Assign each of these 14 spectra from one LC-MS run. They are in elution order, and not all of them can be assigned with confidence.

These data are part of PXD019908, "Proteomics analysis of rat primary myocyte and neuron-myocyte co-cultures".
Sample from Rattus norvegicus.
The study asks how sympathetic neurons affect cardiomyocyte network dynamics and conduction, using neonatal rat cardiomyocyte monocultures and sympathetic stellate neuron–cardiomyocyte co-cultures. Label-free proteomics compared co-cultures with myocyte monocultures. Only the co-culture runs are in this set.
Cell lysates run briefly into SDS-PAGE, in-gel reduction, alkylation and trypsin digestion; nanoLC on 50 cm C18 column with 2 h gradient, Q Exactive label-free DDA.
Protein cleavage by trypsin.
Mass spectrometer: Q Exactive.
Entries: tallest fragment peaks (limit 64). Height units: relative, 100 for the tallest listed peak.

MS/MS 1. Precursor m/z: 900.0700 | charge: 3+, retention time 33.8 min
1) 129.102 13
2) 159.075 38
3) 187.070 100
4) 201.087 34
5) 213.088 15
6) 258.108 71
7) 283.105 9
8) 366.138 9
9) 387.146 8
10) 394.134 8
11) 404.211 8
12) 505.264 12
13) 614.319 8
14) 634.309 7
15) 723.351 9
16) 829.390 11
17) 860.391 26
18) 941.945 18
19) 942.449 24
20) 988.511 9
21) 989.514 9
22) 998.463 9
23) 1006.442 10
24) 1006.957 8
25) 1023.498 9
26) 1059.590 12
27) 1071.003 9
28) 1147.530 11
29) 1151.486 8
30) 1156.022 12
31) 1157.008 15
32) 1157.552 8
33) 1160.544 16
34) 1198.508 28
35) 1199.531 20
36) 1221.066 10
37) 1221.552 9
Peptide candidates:
1. DAAEGNGAEPEARPGDGDK[Formyl]AKETQEK - 20%
2. DAAEGNGAEPEARPGDGDKAK[Formyl]ETQEK - 20%
Neutral mass: 2697.188 Da
Marked peaks (top candidate):
129.102: y1-H2O
159.075: a2
187.070: b2
201.087: int. AE
258.108: b3
387.146: b4
404.211: y3
505.264: y4
634.309: y5
829.390: y15 2+
942.449: y17 2+
989.514: y8
998.463: y18-NH3 2+
1006.957: y18 2+
1071.003: y20 2+
1147.530: y22-H2O 2+
1221.066: y23 2+

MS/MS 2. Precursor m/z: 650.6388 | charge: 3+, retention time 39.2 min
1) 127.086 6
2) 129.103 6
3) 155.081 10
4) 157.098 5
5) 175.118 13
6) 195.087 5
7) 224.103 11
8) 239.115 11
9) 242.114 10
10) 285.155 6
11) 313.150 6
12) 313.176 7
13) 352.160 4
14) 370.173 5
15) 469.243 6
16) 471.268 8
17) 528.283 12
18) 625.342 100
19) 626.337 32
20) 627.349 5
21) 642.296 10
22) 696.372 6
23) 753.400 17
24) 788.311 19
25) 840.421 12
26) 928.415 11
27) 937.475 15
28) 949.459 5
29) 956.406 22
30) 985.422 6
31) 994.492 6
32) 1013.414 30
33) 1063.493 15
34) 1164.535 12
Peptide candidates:
1. N[Deamidated]GDRGETGPAGPSGAPGPAGAR - 80%
Neutral mass: 1948.895 Da
Marked peaks:
127.086: int. GP-CO
155.081: int. GP
175.118: y1
224.103: int. GPS-H2O
242.114: int. GPS
313.150: int. AGPS
313.176: y7 2+
469.243: y11 2+
471.268: y5
528.283: y6
625.342: y7
696.372: y8
753.400: y9
788.311: b8
840.421: y10
937.475: y11
956.406: b10
985.422: a11
994.492: y12
1013.414: b11

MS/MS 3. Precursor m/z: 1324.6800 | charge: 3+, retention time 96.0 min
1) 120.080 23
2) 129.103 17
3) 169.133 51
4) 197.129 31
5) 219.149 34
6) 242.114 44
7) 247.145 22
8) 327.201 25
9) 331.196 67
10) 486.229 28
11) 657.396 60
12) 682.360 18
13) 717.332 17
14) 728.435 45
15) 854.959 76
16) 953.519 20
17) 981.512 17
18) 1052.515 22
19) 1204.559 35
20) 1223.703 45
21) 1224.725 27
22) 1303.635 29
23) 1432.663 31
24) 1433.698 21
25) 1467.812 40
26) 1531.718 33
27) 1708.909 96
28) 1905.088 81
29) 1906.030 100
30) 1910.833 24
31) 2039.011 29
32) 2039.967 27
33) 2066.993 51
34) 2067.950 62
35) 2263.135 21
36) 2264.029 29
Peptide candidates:
1. FVPREEGPYEVEVTYDGVPVPGSPFPVEAVAPTKPSK isolated at M+1 - 90%
Intensity explained: 63%
Neutral mass: 3971.018 Da (M+1 peak)
Residues the ladder does not order: F1-V2, P3-E10, T14-V18, P19-V20, P21-S23, P24-F25, P26-V30, P32-K34, P35-K37
Marked peaks:
120.080: F immonium
129.103: y1-H2O
169.133: int. VP-CO
197.129: int. VP
219.149: a2
242.114: int. PGS
247.145: b2
327.201: int. PTK
331.196: y3
657.396: y6
728.435: y7
854.959: y17 2+
1204.559: b10
1223.703: y12
1303.635: b11
1432.663: b12
1467.812: y14
1531.718: b13
1708.909: y17
2066.993: b18
2263.135: b20

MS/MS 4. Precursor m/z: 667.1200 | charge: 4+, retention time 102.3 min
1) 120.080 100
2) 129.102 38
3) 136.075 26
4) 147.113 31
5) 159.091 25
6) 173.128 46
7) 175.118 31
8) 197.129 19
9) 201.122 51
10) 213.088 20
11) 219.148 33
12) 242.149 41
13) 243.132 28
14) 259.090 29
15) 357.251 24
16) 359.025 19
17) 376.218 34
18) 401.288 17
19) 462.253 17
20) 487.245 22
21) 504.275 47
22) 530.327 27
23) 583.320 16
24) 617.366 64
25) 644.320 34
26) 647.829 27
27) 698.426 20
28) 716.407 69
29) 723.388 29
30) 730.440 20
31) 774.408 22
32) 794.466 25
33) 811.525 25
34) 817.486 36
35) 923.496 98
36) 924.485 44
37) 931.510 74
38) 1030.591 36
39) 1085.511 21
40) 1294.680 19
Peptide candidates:
1. LSPRPTAAELEEVLQVNSLIQTQK isolated at M+1 - 98%
Intensity explained: 60%
Neutral mass: 2664.451 Da (M+1 peak)
Residues the ladder does not order: L1-S2, P3-A8, L10-E11, V13-Q15, T22-Q23
Marked peaks:
129.102: y1-H2O
147.113: y1
173.128: a2
201.122: b2
242.149: int. LQ
243.132: int. EL
259.090: int. EE
376.218: y3
462.253: b9 2+
487.245: y4-NH3
504.275: y4
583.320: b11 2+
617.366: y5
647.829: b12 2+
730.440: y6
794.466: b8
817.486: y7
923.496: b9
924.485: b17 2+
931.510: y8
1030.591: y9
1294.680: b12

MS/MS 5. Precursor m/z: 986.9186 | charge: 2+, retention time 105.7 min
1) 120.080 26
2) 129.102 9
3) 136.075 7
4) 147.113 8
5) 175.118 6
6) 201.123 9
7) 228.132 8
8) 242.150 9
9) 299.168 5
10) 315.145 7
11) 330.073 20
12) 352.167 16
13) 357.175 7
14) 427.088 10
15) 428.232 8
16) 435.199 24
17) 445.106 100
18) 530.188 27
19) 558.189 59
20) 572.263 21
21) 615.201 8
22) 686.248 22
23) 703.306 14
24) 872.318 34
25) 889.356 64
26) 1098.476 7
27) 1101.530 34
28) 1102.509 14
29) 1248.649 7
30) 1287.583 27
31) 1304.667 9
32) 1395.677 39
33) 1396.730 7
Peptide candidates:
1. C[Pyro-carbamidomethyl]GEDLQWLVGEMHC[Carbamidomethyl]QK - 70%
Neutral mass: 1971.823 Da
Marked peaks:
129.102: y1-H2O
147.113: y1
242.150: int. LQ
315.145: int. QW
330.073: b3
357.175: int. DLQ
427.088: b4-H2O
428.232: int. LQW
435.199: y3
445.106: b4
558.189: b5
572.263: y4
686.248: b6
703.306: y5
872.318: b7
889.356: y7
1101.530: y9
1287.583: y10

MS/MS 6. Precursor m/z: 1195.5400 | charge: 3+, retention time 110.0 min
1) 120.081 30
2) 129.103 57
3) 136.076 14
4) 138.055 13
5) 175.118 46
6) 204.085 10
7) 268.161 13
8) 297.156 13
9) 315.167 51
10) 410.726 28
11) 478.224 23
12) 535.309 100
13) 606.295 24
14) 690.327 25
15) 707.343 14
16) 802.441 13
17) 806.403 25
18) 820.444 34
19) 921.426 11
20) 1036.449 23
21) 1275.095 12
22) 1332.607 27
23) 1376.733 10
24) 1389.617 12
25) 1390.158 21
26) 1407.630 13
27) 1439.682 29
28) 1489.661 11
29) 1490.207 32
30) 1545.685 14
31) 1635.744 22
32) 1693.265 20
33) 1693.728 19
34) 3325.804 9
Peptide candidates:
1. KADYQTVDDEIEANIEEIEAN[Deamidated]EEDIGDGFRR - 40%
2. KADYQTVDDEIEAN[Deamidated]IEEIEANEEDIGDGFRR - 35%
Neutral mass: 3583.598 Da
Marked peaks (top candidate):
120.081: F immonium
136.076: Y immonium
175.118: y1
268.161: y4 2+
297.156: b3-H2O
315.167: b3
410.726: y7 2+
478.224: b4
535.309: y4
606.295: b5
690.327: y12 2+
707.343: b6
802.441: y7-H2O
806.403: b7
820.444: y7
921.426: b8
1036.449: b9
1275.095: y22 2+
1332.607: y23 2+
1389.617: b12-H2O
1407.630: b12
1545.685: b28-NH3 2+
1635.744: y28 2+
1693.265: y29 2+

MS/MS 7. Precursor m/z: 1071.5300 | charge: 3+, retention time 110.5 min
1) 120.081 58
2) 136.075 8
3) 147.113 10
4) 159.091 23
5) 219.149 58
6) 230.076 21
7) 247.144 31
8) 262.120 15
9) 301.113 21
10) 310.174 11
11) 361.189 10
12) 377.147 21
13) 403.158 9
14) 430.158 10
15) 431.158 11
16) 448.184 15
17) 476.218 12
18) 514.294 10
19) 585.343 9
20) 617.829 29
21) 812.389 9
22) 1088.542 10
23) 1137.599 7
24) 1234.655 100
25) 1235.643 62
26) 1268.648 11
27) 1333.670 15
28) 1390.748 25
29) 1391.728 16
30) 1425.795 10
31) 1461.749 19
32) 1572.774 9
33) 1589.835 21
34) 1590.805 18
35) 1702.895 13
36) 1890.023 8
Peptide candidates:
1. VFNDAEGTDINFWIQAGVPGASLRDDLYK isolated at M+1 - 85%
Intensity explained: 72%
Neutral mass: 3211.568 Da (M+1 peak)
Residues the ladder does not order: V1-F2, A5-E6, G7-W13, G17-V18, G20-L27
Marked peaks:
120.081: F immonium
136.075: Y immonium
147.113: y1
159.091: W immonium
219.149: a2
230.076: int. ND
247.144: b2
262.120: int. FN
310.174: y2
361.189: b3
377.147: int. FND
430.158: int. NDAE
448.184: int. FNDA
476.218: b4
617.829: y11 2+
1137.599: y10
1234.655: y11
1268.648: y23 2+
1390.748: y13
1461.749: y14
1572.774: y15-NH3
1589.835: y15
1702.895: y16

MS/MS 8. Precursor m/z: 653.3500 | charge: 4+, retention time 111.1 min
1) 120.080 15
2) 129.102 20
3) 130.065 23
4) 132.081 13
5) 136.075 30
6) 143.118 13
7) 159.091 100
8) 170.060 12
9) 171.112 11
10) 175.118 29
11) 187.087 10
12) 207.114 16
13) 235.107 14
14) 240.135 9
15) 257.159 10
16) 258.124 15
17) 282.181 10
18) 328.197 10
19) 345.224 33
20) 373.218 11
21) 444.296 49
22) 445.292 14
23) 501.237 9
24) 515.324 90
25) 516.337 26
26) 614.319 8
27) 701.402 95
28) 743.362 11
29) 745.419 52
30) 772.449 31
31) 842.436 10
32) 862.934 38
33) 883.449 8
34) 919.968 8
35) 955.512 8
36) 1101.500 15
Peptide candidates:
1. KENEIEVWERPLSNLAWAVAVR isolated at M+1 - 95%
Intensity explained: 65%
Neutral mass: 2609.371 Da (M+1 peak)
Residues the ladder does not order: K1-E4, W8-N14, A20-V21
Marked peaks:
143.118: int. AV-CO
159.091: W immonium
171.112: int. AV
175.118: y1
240.135: b2-H2O
257.159: y2-NH3
258.124: int. AW
328.197: y3-NH3
345.224: y3
444.296: y4
501.237: b4
515.324: y5
614.319: b5
701.402: y6
743.362: b6
772.449: y7
842.436: b7
862.934: b14 2+

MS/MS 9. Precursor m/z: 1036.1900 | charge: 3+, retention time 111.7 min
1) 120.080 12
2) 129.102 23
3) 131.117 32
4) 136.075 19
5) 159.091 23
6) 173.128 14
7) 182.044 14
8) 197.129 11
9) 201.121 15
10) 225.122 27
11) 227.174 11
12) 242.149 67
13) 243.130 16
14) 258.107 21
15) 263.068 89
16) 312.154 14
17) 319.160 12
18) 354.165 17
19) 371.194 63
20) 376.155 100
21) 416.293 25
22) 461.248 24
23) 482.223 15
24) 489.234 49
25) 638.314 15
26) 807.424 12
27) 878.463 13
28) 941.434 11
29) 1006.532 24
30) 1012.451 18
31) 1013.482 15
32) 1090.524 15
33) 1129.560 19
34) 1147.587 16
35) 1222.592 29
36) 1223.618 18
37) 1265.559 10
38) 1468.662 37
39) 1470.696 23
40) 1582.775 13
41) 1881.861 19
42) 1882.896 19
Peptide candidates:
1. LQELESLIANLGTGDETVTDQAFEDRLK isolated at M+1 - 90%
Intensity explained: 34%
Neutral mass: 3105.548 Da (M+1 peak)
Residues the ladder does not order: L1-Q2, L4-I8, A9-L11, G12-V18, T19-D20, F23-D25, R26-K28
Marked peaks:
120.080: F immonium
129.102: y1-H2O
225.122: b2-NH3
242.149: b2
354.165: b3-NH3
371.194: b3
416.293: y3
807.424: y6
878.463: y7
941.434: y17 2+
1006.532: y8
1090.524: y20 2+
1222.592: y10
1881.861: y17

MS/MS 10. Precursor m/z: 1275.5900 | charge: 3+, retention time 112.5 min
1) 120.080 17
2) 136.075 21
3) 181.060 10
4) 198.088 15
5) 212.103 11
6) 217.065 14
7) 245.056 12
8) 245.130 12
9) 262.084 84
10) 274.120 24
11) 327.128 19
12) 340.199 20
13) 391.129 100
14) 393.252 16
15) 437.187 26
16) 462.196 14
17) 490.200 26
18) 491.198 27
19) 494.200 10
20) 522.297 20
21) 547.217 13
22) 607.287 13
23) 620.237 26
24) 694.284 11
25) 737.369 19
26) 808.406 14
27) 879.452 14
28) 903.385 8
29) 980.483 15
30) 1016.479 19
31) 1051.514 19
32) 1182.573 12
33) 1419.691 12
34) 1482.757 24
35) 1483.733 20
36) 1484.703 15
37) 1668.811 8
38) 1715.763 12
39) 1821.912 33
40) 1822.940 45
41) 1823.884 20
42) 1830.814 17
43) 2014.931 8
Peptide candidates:
1. M[Oxidation]NEVGFYEPFMDEPSVIPN[Deamidated]KPYTEEELVEFVK isolated at M+1 - 85%
2. M[Oxidation]NEVGFYEPFMDEPSVIPNKPYTEEELVEFVK isolated at M+2 - 5%
Intensity explained: 56%
Neutral mass: 3823.748 Da (M+1 peak)
Residues the ladder does not order: M1-N2, Y7-E8, P9-I17, P18-K20, P21-V28, F30-K32
Marked peaks (top candidate):
120.080: F immonium
136.075: Y immonium
198.088: b2-CH4SO
245.056: b2-NH3
245.130: int. PF
262.084: b2
391.129: b3
393.252: y3
490.200: b4
491.198: int. PFMD
522.297: y4
547.217: b5
620.237: int. PFMDE
694.284: b6
1419.691: y24 2+
1482.757: y12
1822.940: y15
1830.814: b31-NH3 2+

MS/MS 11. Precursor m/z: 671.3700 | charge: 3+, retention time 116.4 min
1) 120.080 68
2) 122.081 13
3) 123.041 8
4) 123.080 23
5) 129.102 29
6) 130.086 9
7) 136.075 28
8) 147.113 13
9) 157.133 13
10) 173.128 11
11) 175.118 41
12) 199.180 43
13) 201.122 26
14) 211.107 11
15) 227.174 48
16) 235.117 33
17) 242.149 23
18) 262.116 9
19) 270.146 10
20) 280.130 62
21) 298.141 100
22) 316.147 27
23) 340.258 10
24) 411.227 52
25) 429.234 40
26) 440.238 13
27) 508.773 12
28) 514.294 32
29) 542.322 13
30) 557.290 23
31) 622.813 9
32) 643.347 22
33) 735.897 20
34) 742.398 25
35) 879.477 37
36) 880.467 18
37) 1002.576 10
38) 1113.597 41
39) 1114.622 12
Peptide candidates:
1. [Formyl]-LSSLIILMPHHVEPLER - 90%
Intensity explained: 65%
Neutral mass: 2011.088 Da
Residues the ladder does not order: L1-S3, P14-E16
Marked peaks:
175.118: y1
199.180: int. LI-CO
201.122: a2
211.107: b2-H2O
227.174: int. LI
235.117: int. PH
298.141: b3-H2O
316.147: b3
340.258: int. LII
411.227: b4-H2O
429.234: b4
440.238: y7 2+
508.773: y8 2+
514.294: y4
542.322: b5
557.290: y9 2+
622.813: y10 2+
643.347: y5
735.897: y12 2+
742.398: y6
879.477: y7
1113.597: y9

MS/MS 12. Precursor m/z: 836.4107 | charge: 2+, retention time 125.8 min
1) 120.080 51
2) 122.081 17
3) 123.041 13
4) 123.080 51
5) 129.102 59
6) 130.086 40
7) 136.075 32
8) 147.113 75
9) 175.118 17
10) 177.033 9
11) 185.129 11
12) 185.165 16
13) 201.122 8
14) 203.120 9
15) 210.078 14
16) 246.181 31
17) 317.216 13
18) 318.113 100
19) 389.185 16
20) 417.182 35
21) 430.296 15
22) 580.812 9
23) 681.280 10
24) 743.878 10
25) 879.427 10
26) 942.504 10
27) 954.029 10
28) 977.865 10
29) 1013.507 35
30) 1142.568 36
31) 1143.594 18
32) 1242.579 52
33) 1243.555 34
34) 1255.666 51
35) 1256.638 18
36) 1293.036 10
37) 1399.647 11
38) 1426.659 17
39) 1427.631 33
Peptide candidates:
1. ADMVIEAVFEDLAVK with a sodium ion in place of a proton (+21.982 Da); the site is not settled - 90%
Neutral mass: 1670.807 Da
Marked peaks:
120.080: F immonium
129.102: y1-H2O
130.086: y1-NH3
147.113: y1
185.129: int. LA
246.181: y2
317.216: y3
318.113: b3
389.185: a4
417.182: b4
430.296: y4
942.504: y8
1142.568: y10
1255.666: y11
1426.659: b13

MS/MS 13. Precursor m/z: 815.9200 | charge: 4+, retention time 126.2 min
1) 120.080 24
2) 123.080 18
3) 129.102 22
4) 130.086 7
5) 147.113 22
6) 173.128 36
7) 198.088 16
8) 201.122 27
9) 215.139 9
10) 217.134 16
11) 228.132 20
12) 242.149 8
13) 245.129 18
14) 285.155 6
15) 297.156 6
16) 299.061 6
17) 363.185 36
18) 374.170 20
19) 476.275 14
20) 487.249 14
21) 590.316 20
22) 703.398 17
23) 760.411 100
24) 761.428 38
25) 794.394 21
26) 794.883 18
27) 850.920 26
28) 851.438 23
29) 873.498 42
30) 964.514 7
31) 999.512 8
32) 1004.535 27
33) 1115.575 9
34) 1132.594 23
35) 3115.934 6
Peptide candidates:
1. SLDKNNDGKIEPFEIVQSLQMLGLNISEK isolated at M+1 - 45%
2. SLDKNNDGKIEPFEIVQ[Deamidated]SLQMLGLNISEK - 30%
3. SLDKN[Deamidated]NDGKIEPFEIVQSLQMLGLNISEK - 5%
4. SLDKNN[Deamidated]DGKIEPFEIVQSLQMLGLNISEK - 5%
Neutral mass: 3259.651 Da (M+1 peak)
Marked peaks (top candidate):
120.080: F immonium
129.102: y1-H2O
130.086: y1-NH3
147.113: y1
173.128: a2
201.122: b2
217.134: int. ML-CO
228.132: int. VQ
242.149: int. LQ
245.129: int. ML
285.155: int. GLN
363.185: y3
374.170: int. EPF
476.275: y4
487.249: int. IEPF
590.316: y5
703.398: y6
760.411: y7
794.394: b14 2+
850.920: b15 2+
873.498: y8
999.512: b18-NH3 2+
1004.535: y9
1115.575: y10-NH3
1132.594: y10

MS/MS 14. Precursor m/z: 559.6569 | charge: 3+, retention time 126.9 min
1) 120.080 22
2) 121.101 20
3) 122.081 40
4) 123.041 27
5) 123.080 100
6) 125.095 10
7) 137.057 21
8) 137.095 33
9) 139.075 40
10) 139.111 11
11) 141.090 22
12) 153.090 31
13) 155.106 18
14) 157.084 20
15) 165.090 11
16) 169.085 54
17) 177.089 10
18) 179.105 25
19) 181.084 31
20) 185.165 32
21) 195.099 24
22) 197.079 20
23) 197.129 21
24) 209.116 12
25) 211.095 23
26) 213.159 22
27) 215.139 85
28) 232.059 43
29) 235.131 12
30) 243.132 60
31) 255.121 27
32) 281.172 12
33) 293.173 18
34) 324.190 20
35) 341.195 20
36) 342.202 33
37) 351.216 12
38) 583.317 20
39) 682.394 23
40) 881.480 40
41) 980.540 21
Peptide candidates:
1. EIVLELVAQVLEH[Carbamidomethyl]K - 45%
2. EIVLELVAQVLEHK[Carbamidomethyl] - 25%
Neutral mass: 1675.949 Da
Marked peaks (top candidate):
215.139: a2
243.132: b2
324.190: b3-H2O
341.195: y2
342.202: b3
583.317: y4
682.394: y5
881.480: y7
980.540: y8